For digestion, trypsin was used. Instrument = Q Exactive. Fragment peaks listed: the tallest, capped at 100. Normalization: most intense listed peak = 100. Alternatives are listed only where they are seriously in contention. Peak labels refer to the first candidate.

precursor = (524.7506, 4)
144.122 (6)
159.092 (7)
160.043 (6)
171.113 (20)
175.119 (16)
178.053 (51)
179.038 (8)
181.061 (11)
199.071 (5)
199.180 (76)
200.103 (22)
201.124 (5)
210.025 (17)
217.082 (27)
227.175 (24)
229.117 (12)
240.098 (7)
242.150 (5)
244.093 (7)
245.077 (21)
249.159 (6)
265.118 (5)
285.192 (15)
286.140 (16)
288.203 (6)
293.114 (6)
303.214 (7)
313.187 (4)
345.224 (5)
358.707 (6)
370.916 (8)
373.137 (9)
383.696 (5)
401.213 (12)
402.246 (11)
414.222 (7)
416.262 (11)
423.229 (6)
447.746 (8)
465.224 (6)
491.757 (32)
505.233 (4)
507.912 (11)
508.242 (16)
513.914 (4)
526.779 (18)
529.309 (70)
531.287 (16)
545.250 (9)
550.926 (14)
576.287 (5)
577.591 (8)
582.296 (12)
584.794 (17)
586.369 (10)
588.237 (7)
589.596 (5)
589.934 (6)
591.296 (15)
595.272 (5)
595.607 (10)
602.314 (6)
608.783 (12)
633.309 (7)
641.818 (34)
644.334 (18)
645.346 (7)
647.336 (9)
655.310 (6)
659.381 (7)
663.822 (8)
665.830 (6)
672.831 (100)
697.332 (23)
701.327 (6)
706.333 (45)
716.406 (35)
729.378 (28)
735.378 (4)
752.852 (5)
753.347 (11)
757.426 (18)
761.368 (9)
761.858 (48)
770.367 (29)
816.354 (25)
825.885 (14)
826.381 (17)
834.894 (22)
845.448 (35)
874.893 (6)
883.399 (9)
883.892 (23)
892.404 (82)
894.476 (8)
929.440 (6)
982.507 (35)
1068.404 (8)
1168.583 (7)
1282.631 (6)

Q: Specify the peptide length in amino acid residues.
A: Number of residues: 18.

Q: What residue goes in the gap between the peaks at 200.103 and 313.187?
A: Measured gap 113.084 versus residue mass 113.084: a match to leucine or isoleucine (L/I).

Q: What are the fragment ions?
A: 892.404 = y14++, 761.858 = y12-NH3++, 706.333 = y11++, 716.406 = y6+, 845.448 = y7+, 982.507 = y8+, 641.818 = y10++, 491.757 = y8++, 770.367 = y12++, 217.082 = int DE-CO, 883.892 = y14-NH3++, 697.332 = y11-H2O++, 834.894 = y13++, 200.103 = b3+, 245.077 = int DE, 171.113 = int GI, 584.794 = y9++, 826.381 = y13-NH3++, 286.140 = int GID, 175.119 = y1+, 531.287 = y4+, 285.192 = a4+, 825.885 = y13-H2O++, 229.117 = int ID, 402.246 = y3+, 595.607 = y14+++ 13C, 883.399 = y14-H2O++, 373.137 = int DEQ, 761.368 = y12-H2O++, 1168.583 = y9+, 159.092 = immonium W, 633.309 = y10-NH3++, 659.381 = y5+, 244.093 = int EN, 414.222 = y7-H2O++, 1282.631 = y10+, 358.707 = y6++, 288.203 = y2+, 423.229 = y7++, 595.272 = y14+++, 201.124 = int ID-CO, 242.150 = int AGI, 576.287 = y9-NH3++, 513.914 = y12+++, 313.187 = b4+

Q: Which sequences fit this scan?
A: AAGIDEQENWHEGKENIR
P(correct): 99%
Apparently also in the isolation window: ILYEGTHLDPERK, charge 3, m/z 524.28; its peaks: 227.175 = b2+, 303.214 = y2+, 529.309 = y4+, 644.334 = y5+, 757.426 = y6+, 894.476 = y7+